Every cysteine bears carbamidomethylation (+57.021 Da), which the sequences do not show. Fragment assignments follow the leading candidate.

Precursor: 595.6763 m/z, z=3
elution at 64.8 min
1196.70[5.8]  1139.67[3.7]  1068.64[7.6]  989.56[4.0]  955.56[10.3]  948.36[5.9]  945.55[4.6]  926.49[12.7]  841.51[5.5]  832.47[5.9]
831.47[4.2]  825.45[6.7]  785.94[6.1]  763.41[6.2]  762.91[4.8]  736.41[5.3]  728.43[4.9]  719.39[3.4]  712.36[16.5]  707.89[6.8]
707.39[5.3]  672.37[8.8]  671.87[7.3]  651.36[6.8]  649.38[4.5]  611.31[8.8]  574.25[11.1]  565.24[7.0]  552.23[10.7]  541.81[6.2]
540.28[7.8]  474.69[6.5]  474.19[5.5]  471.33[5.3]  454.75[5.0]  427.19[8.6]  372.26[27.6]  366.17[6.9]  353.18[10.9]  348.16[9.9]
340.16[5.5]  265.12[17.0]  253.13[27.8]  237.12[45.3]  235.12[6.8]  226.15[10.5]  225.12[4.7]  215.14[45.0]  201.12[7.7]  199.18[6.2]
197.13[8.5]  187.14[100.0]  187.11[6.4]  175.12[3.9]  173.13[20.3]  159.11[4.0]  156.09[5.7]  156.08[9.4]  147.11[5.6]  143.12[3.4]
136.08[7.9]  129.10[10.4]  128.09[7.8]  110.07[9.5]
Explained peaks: y1 +K at 147.11, y3 +PK at 372.26, y4 +V at 471.33, y6 +QE at 728.43, y7 +L at 841.51, y8 +N at 955.56, y9 +L at 1068.64, y10 +A at 1139.67, y11 +G at 1196.70, y12(2+) +T at 649.38, y14(2+) +SS at 736.41, y15(2+) +V at 785.94, b2 +TI at 215.14, y1-H2O at 129.10, b2-H2O at 197.13, b10-H2O at 926.49, a2 at 187.14
Possible sequences:
#1 TIVSSTGALNLQEVPKK | 0.99
Modifications: none | Elemental formula: C78H137N21O26 | Matched intensity: 39% | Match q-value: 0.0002 | From protein: Dihydrolipoyl dehydrogenase (A0A0F7SML6) | Precursor neutral mass: 1784.007 Da | Order not fixed by the main ion series: T1-I2, Q12-E13, P15-K16

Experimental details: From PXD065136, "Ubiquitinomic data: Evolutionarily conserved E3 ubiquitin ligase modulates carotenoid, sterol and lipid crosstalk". Species sampled: Phaffia rhodozyma. Sample conditions: strain: CBS 6938; genotype: wild type; material: cells; time: 12 h culture; extract: K-ε-GG ubiquitin remnant peptide enrichment. The sample was digested using trypsin. The peptide ions were fragmented by HCD; the mass spectrometer was Q Exactive HF-X.